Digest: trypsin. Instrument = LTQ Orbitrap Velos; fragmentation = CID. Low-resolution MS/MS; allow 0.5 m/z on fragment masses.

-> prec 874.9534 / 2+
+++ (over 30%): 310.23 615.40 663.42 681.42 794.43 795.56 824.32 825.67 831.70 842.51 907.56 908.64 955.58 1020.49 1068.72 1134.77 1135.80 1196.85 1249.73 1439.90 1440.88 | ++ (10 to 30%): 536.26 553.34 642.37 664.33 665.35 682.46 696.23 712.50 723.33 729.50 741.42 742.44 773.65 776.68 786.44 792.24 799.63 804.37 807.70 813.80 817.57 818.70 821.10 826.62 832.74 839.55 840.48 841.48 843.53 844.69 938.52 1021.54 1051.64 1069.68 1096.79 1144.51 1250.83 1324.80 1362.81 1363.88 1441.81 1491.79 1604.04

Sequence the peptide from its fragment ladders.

With a charge of 2+, the precursor at m/z 874.9534 amounts to 1747.892 Da as a neutral molecule.

y ions: C-terminus first, starting mass water plus a proton (19.018):
y2 310.23: +291.21 = a gap consistent with C(+57.02) + M, or K/Q + Y
y4 553.34: +243.11 = a gap consistent with D + K/Q, or E + N, or G + W, or R + S
y5 681.42: +128.08 = K/Q
y6 794.43: +113.01 = L/I
y7 907.56: +113.13 = L/I
y8 1020.49: +112.93 = L/I
y9 1134.77: +114.28 = N
y10 1249.73: +114.96 = D
y11 1362.81: +113.08 = L/I
y12 1491.79: +128.98 = E
Last y ion to MH+: 257.11 = a gap consistent with A + W, or C(+57.02) + P, or E + K/Q, or R + T

b series, N-terminal residue first, counted from a proton (1.007):
b? 615.40: +614.39 = a gap, not read here
b? 729.50: +114.10 = N
b? 842.51: +113.01 = L/I
b? 955.58: +113.07 = L/I
b? 1068.72: +113.14 = L/I
b? 1196.85: +128.13 = K/Q
b? 1324.80: +127.95 = K/Q
b? 1439.90: +115.10 = D
From the end of the b ladder to the whole peptide (MH+, less water): 290.99 = a gap consistent with C(+57.02) + M, or K/Q + Y

Reading, N- to C-terminus: <257.11>ELDNLLL(K/Q)(K/Q)D<291.21> (unresolved stretches are given as masses). Any L could be I.

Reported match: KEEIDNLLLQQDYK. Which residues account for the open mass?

- KE: calculated 257.138, observed 257.11
- YK: calculated 291.158, observed 291.21
The peptide's calculated mass is 1747.899 Da.

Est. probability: 99%
Ion assignments: y2 = 310.23 | y4-NH3 = 536.26 | y4 = 553.34 | b5 = 615.40 | y5 = 681.42 | y5 isotope = 682.46 | b6 = 729.50 | y6 = 794.43 | y6 isotope = 795.56 | b7 = 842.51 | y7 = 907.56 | y7 isotope = 908.64 | b8-NH3 = 938.52 | b8 = 955.58 | y8 = 1020.49 | b9-NH3 = 1051.64 | b9 = 1068.72 | b9 isotope = 1069.68 | y9 = 1134.77 | y9 isotope = 1135.80 | b10 = 1196.85 | y10 = 1249.73 | y10 isotope = 1250.83 | b11 = 1324.80 | y11 = 1362.81 | b12 = 1439.90 | b12 isotope = 1440.88 | y12 = 1491.79